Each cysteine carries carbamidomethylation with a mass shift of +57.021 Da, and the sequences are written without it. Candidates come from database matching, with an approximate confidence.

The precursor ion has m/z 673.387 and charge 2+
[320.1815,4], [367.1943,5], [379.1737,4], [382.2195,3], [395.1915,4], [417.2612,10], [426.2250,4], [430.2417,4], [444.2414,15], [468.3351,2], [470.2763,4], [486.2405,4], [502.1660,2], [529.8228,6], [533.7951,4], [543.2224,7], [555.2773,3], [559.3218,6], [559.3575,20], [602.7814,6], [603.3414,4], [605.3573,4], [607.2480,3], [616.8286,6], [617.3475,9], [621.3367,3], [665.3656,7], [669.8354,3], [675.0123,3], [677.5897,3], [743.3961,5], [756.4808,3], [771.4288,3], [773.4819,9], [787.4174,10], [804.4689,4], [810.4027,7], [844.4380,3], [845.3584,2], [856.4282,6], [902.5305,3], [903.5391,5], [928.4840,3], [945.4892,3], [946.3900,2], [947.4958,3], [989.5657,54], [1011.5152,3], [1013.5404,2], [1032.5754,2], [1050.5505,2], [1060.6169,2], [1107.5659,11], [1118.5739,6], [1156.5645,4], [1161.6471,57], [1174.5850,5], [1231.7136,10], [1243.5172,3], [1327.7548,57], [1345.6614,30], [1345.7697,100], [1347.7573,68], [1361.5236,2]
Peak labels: 559.3575 y5; 773.4819 y6; 902.5305 y7; 989.5657 y8; 1060.6169 y9; 1161.6471 y10; 444.2414 b5; 787.4174 b7; 844.4380 b8; 945.4892 b9; 555.2773 b6-H2O; 1345.7697 p
Plausible peptides:
1. IATASEK(+86.04)GTLIR: 0.90
PTMs: hydroxyisobutyrylation on K7
Calculated monoisotopic mass: 1344.7613 Da
Matched intensity: 43%
Bond coverage: 8 of 11
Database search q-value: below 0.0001
Source protein: WD repeat domain phosphoinositide-interacting protein 3 (Wdr45b, Q9CR39)
Residues: 200-211
Protein's organism: Mus musculus
Measured neutral mass: 1344.759 Da
Order taken from the database: I1-A2, L10-R12

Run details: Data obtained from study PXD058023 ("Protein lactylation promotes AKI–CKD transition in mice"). The specimen is from Mus musculus. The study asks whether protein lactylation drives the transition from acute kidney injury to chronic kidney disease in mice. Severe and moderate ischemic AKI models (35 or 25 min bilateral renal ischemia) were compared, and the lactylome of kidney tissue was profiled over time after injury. The sample: material: kidney. Enzymatic digestion was performed using trypsin. The spectra were recorded on timsTOF Pro. Where isotope peaks gave a fragment's charge, it was converted to its singly charged m/z.